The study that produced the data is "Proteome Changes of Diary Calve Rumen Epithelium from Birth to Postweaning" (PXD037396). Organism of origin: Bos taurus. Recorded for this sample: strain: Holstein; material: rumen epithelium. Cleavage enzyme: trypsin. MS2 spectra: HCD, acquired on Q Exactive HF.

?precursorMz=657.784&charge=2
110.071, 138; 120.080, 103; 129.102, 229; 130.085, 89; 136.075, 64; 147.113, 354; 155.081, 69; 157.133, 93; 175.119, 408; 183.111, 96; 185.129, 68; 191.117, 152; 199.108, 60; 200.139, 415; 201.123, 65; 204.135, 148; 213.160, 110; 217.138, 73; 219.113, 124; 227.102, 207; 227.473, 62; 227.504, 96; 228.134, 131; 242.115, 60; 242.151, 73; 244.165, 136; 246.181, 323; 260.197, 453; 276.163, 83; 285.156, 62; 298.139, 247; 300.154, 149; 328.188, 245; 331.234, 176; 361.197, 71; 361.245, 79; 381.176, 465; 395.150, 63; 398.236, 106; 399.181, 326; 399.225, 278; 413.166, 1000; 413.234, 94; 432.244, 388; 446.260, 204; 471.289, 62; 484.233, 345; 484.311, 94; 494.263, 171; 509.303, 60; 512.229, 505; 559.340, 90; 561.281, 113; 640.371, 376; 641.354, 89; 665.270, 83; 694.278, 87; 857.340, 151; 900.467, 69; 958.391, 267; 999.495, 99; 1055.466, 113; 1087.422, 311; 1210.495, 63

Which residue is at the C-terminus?
Arginine, R.

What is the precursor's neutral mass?
1313.553 Da = 2 × (m/z − 1.00728).

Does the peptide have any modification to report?
Reportable modification: yes; carbamidomethylation on C6.

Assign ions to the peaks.
y1 +R: 175.119
y2 +T: 276.163
y5 +C(+57.02)EE: 694.278
y6 +Y: 857.340
y7 +T: 958.391
y8 +E: 1087.422
b2 +NL: 228.134
a2: 200.139
imm Y: 136.075

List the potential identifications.
NLETYC(+57.02)EETR - 0.99